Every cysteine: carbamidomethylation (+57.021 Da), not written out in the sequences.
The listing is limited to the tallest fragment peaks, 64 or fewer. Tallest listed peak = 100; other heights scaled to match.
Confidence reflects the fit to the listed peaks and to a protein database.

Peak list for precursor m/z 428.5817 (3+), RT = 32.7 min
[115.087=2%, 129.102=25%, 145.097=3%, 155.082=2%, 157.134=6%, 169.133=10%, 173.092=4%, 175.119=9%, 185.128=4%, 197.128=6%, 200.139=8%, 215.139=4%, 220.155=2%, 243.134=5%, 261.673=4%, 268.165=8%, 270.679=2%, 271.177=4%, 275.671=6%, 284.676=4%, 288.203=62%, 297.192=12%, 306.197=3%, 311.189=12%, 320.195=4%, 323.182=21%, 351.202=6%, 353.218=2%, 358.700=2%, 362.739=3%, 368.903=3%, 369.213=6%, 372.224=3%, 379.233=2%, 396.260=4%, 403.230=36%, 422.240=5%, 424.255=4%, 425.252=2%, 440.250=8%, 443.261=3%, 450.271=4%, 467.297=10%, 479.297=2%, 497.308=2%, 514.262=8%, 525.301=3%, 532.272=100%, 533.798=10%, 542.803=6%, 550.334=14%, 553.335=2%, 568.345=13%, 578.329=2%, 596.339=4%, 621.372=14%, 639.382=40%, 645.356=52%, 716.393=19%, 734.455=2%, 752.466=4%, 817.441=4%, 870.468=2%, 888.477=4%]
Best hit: AKPVATALEDLR (prob. 0.98)
Intensity explained: 87%
Bonds covered: 10 of 11
Stretches of unproven order: A1-K2
Ion assignments: [(145.10, "internal AT-CO"), (155.08, "internal AT-H2O"), (157.13, "internal AL-CO"), (169.13, "internal PV-CO"), (173.09, "internal AT"), (175.12, "y1+"), (185.13, "internal AL"), (197.13, "internal PV"), (200.14, "b2+"), (215.14, "internal LE-CO"), (243.13, "internal LE"), (268.17, "internal PVA"), (271.18, "y2-NH3+"), (275.67, "b6-H2O++"), (284.68, "b6++"), (288.20, "y2+"), (297.19, "b3+"), (311.19, "b7-H2O++"), (320.20, "b7++"), (323.18, "y5++"), (358.70, "y6++"), (369.21, "internal PVAT"), (379.23, "b4-NH3+"), (396.26, "b4+"), (403.23, "y3+"), (440.25, "internal PVATA"), (450.27, "b5-NH3+"), (467.30, "b5+"), (514.26, "y4-H2O+"), (532.27, "y4+"), (533.80, "y10-H2O++"), (542.80, "y10++"), (550.33, "b6-H2O+"), (553.34, "internal PVATAL"), (568.35, "b6+"), (621.37, "b7-H2O+"), (639.38, "b7+"), (645.36, "y5+"), (716.39, "y6+"), (734.46, "b8-H2O+"), (752.47, "b8+"), (817.44, "y7+"), (870.47, "y8-H2O+"), (888.48, "y8+")]

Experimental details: Sample conditions: run type: standard. The experiment used HCD for fragmentation. Material: synthetic peptides.